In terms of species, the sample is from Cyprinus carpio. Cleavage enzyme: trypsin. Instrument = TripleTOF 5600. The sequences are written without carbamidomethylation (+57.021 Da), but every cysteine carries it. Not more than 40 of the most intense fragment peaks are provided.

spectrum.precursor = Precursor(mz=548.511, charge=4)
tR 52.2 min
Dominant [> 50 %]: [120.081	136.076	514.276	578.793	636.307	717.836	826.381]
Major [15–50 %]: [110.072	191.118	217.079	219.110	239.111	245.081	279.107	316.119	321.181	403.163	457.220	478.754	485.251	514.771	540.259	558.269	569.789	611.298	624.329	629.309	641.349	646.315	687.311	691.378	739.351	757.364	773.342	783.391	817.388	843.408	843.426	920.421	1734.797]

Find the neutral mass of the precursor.
Take the m/z, subtract 1.00728, multiply what remains by 4, and you get 2190.015 Da.

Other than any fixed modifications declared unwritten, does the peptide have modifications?
No reportable modification.

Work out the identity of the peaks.
y(4) 641.349
y(4) 2+ 321.181
y(6) 843.408
y(7) 2+ 478.754
y(8) 2+ 514.276
y(9) 2+ 578.793
y(10) 2+ 636.307
y(11) 2+ 717.836
y(13) 2+ 817.388
y(14) 1734.797
b(2) 219.110
b(4) 457.220
b(5) 558.269
b(6) 629.309
b(7) 757.364
b(8) 920.421
y(4)-NH3 624.329
y(6)-NH3 826.381
y(9)-H2O 2+ 569.789
y(12)-NH3 2+ 773.342
b(5)-H2O 540.259
b(6)-H2O 611.298
b(7)-H2O 739.351
a(2) 191.118
imm. H 110.072
imm. F 120.081
imm. Y 136.076

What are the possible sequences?
AFTHTAQYDEAISDYFRR (0.99)

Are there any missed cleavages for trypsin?
n = 1; after R17.

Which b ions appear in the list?
b2, b4, b5, b6, b7 and b8.

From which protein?
Bifunctional purine biosynthesis protein ATIC (A0A8C2I138), residues 206 to 223 (shared; other genes: 16).

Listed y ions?
y4, y6, y7, y8, y9, y10, y11, y13 and y14.